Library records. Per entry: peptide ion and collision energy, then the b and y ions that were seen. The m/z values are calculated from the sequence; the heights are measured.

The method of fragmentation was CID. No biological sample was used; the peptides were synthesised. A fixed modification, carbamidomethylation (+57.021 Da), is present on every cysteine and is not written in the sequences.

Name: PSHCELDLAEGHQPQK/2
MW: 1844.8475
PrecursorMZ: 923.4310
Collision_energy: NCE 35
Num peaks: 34
322.151 3 b3
372.224 43 y3
482.182 16 b4
500.283 9 y4
561.781 1 y10 2+
576.753 2 b10 2+
605.264 1 b11 2+
611.224 13 b5
618.323 2 y11 2+
637.342 10 y5
673.793 3 b12 2+
682.844 2 y12 2+
694.363 49 y6
724.308 26 b6
737.823 15 b13 2+
762.859 15 y13 2+
786.349 4 b14 2+
823.406 41 y7
831.389 100 y14 2+
839.335 65 b7
850.378 47 b15 2+
874.905 26 y15 2+
894.443 48 y8
952.419 31 b8
1007.527 72 y9
1023.456 31 b9
1122.554 36 y10
1152.499 38 b10
1209.521 10 b11
1235.638 26 y11
1346.579 32 b12
1364.680 17 y12
1474.638 80 b13
1524.711 22 y13

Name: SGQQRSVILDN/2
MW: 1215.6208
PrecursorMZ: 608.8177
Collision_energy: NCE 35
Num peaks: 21
248.088 23 y2
273.119 1 b3
361.172 35 y3
372.193 2 b7 2+
401.178 1 b4
428.735 16 b8 2+
474.256 23 y4
485.277 21 b9 2+
536.791 3 y9 2+
542.791 64 b10 2+
557.279 7 b5
565.302 1 y10 2+
573.324 3 y5
644.311 4 b6
660.356 4 y6
743.379 46 b7
816.457 3 y7
856.464 100 b8
944.516 3 y8
969.548 64 b9
1084.575 8 b10

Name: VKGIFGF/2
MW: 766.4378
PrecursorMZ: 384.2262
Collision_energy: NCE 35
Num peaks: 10
166.086 48 y1
223.108 59 y2
228.171 51 b2
273.176 2 b5 2+
370.176 100 y3
398.276 47 b4
540.282 79 y5
545.345 64 b5
602.366 57 b6
668.377 28 y6

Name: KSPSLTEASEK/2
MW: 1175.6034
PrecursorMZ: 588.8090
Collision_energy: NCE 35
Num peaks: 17
216.134 9 b2
363.187 2 y3
434.225 10 y4
481.245 42 y9 2+
513.303 2 b5
515.756 4 b10 2+
524.761 18 y10 2+
563.267 4 y5
664.315 13 y6
743.393 6 b7
777.399 6 y7
814.430 2 b8
864.431 9 y8
901.463 2 b9
961.484 100 y9
1030.505 17 b10
1048.516 55 y10